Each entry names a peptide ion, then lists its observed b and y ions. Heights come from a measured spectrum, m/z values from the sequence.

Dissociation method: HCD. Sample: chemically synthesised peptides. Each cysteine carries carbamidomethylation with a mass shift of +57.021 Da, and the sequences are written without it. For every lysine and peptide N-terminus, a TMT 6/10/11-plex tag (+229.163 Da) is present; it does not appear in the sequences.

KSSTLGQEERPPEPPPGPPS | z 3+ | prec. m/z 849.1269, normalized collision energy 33
203.10 <29%>(y_2) 294.22 <1%>(b_1^2) 300.16 <100%>(y_3) 357.18 <3%>(y_4) 381.25 <3%>(b_3^2)
431.77 <8%>(b_4^2) 454.23 <11%>(y_5) 488.32 <8%>(b_5^2) 516.83 <6%>(b_6^2) 551.28 <35%>(y_6)
580.86 <7%>(b_7^2) 587.43 <5%>(b_1) 645.38 <7%>(b_8^2) 648.34 <34%>(y_7) 674.46 <1%>(b_2)
709.90 <3%>(b_9^2) 761.49 <1%>(b_3) 787.95 <13%>(b_10^2) 836.48 <2%>(b_11^2) 862.54 <2%>(b_4)
949.52 <52%>(b_13^2) 971.48 <4%>(y_10) 975.62 <2%>(b_5) 998.05 <12%>(b_14^2) 1046.58 <5%>(b_15^2)
1095.10 <1%>(b_16^2) 1123.61 <32%>(b_17^2) 1127.58 <2%>(y_11) 1256.63 <1%>(y_12) 1385.67 <1%>(y_13)

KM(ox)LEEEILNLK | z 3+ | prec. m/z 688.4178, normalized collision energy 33
294.22 <4%>(b_1^2) 367.74 <9%>(b_2^2) 376.28 <60%>(y_1) 424.28 <7%>(b_3^2) 488.80 <20%>(b_4^2)
489.36 <41%>(y_2) 553.32 <21%>(b_5^2) 587.43 <4%>(b_1) 603.40 <99%>(y_3) 617.84 <100%>(b_6^2)
674.38 <93%>(b_7^2) 716.49 <84%>(y_4) 730.93 <52%>(b_8^2) 787.95 <33%>(b_9^2) 829.57 <24%>(y_5)
844.49 <11%>(b_10^2) 958.61 <10%>(y_6) 1087.66 <10%>(y_7) 1216.70 <5%>(y_8) 1329.78 <3%>(y_9)

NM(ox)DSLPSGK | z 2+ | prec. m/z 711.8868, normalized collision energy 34
344.21 <18%>(b_1) 376.28 <9%>(y_1) 433.30 <12%>(y_2) 491.25 <4%>(b_2) 520.33 <6%>(y_3)
606.28 <29%>(b_3) 617.38 <100%>(y_4) 693.31 <13%>(b_4) 730.47 <10%>(y_5) 806.39 <24%>(b_5)
817.50 <46%>(y_6) 932.53 <9%>(y_7) 1079.56 <2%>(y_8)

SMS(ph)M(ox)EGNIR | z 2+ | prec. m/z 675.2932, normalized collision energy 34
175.12 <96%>(y_1) 288.20 <52%>(y_2) 317.20 <33%>(b_1) 402.25 <10%>(y_3) 448.24 <25%>(b_2)
459.27 <100%>(y_4) 588.31 <25%>(y_5) 735.35 <15%>(y_6) 891.32 <6%>(b_5) 1062.38 <9%>(b_7)
1175.47 <4%>(b_8)

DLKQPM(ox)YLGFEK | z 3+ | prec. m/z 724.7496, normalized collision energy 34
345.20 <33%>(b_1) 376.28 <40%>(y_1) 408.27 <29%>(b_3^2) 472.30 <100%>(b_4^2) 505.32 <23%>(y_2)
520.83 <17%>(b_5^2) 594.35 <27%>(b_6^2) 615.33 <5%>(y_8^2) 652.39 <16%>(y_3) 675.88 <22%>(b_7^2)
709.41 <73%>(y_4) 732.42 <13%>(b_8^2) 760.93 <5%>(b_9^2) 815.54 <7%>(b_3) 822.49 <23%>(y_5)
834.47 <2%>(b_10^2) 857.98 <1%>(y_10^2) 898.99 <2%>(b_11^2) 914.53 <4%>(y_11^2) 943.60 <12%>(b_4)
985.56 <13%>(y_6) 1229.64 <4%>(y_8)